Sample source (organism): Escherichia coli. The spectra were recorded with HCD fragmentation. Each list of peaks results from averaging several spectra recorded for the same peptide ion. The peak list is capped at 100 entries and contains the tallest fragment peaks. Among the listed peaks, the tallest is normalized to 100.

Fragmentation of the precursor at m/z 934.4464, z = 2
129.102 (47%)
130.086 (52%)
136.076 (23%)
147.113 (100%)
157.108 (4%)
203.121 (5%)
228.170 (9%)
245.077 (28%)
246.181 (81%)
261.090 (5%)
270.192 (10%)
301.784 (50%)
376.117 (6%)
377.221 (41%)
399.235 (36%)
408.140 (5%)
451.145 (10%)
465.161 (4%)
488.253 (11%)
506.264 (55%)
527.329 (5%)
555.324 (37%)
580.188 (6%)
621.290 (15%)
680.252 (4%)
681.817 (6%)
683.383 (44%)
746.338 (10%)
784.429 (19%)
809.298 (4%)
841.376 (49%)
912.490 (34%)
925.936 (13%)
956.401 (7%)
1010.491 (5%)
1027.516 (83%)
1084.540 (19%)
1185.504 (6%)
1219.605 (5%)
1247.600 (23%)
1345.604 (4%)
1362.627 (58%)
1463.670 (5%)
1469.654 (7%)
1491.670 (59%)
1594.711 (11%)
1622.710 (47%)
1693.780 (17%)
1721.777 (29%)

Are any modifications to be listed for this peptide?
No modifications to list.

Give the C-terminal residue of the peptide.
That is lysine (K).

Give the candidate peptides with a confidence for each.
- RLEGVQTQDGYDEMVK	99%

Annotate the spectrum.
129.102 is y1-H2O, 130.086 is y1-NH3, 136.076 is immonium Y, 147.113 is y1, 228.170 is y2-H2O, 245.077 is int DE, 246.181 is y2, 261.090 is int EM, 270.192 is b2, 376.117 is int DEM, 377.221 is y3, 399.235 is b3, 408.140 is int YDE, 451.145 is int DGYD, 465.161 is int GYDE, 488.253 is y4-H2O, 506.264 is y4, 527.329 is a5, 555.324 is b5, 621.290 is y5, 681.817 is b12++, 683.383 is b6, 746.338 is b13++, 784.429 is b7, 841.376 is y7, 912.490 is b8, 925.936 is prec-NH3++, 956.401 is y8, 1010.491 is b9-NH3, 1027.516 is b9, 1084.540 is b10, 1185.504 is y10, 1219.605 is a11, 1247.600 is b11, 1345.604 is b12-NH3, 1362.627 is b12, 1463.670 is a13, 1469.654 is y13, 1491.670 is b13, 1594.711 is a14, 1622.710 is b14, 1693.780 is y15-H2O, 1721.777 is b15

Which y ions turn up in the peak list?
y1, y2, y3, y4, y5, y7, y8, y10 and y13.